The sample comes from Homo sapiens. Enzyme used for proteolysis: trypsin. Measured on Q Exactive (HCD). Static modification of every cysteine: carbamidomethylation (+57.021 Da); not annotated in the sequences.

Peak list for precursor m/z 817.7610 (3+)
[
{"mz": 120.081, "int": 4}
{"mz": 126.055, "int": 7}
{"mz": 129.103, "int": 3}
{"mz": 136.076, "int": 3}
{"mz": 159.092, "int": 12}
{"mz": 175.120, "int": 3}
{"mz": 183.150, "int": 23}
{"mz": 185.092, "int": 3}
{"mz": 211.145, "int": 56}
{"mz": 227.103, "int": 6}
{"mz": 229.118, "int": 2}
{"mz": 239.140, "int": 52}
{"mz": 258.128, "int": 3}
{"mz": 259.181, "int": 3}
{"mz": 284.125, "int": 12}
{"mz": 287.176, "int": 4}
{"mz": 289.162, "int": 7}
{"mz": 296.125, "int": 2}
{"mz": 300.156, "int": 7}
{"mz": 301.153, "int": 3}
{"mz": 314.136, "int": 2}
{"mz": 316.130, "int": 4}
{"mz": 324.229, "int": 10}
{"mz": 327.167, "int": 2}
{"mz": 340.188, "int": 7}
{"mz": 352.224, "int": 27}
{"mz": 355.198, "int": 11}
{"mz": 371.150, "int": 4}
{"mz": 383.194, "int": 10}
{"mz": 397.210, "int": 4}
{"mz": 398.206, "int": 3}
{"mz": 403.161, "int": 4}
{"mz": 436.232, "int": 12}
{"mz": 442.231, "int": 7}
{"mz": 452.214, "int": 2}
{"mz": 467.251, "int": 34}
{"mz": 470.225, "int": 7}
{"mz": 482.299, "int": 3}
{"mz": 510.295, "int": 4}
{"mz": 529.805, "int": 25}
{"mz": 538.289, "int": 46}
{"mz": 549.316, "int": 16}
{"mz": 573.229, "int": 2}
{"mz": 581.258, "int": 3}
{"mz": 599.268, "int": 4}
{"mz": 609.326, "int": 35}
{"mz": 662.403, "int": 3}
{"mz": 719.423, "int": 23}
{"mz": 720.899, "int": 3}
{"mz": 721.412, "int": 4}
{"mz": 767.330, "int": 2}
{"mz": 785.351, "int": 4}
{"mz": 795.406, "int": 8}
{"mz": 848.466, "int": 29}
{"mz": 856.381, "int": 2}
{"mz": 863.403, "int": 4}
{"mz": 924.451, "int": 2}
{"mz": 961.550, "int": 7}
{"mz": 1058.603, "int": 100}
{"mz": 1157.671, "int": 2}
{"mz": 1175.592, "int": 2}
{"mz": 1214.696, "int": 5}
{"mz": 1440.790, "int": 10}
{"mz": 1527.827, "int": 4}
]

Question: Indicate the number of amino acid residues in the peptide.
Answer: A total of 23 residues.

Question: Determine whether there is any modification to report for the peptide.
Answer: No, none.

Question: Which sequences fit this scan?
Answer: PIMDPAWEAPEGVPIDAIIFGGR (confidence 90%)

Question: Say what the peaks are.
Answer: immonium F = 120.081; immonium W = 159.092; y1+ = 175.120; a2+ = 183.150; b2+ = 211.145; internal PE = 227.103; internal ID = 229.118; internal DPA = 284.125; y3+ = 289.162; internal IDA = 300.156; internal WE = 316.130; internal PEGV = 383.194; internal PIDA = 397.210; y4+ = 436.232; internal PIDAI = 510.295; y10++ = 529.805; y5+ = 549.316; y6+ = 662.403; y14++ = 720.899; y8+ = 848.466; y9+ = 961.550; y10+ = 1058.603; y11+ = 1157.671; y12+ = 1214.696; y14+ = 1440.790

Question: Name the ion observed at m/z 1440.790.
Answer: It is y14+ at m/z 1440.790: the last 14 residues (PEGVPIDAIIFGGR), charge 1+.

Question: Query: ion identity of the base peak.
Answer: The m/z 1058.603 peak is y10+, meaning the last 10 residues (PIDAIIFGGR), charge 1+.

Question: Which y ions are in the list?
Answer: y1, y3, y4, y5, y6, y8, y9, y10, y11, y12 and y14.

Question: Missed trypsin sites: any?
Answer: No missed sites.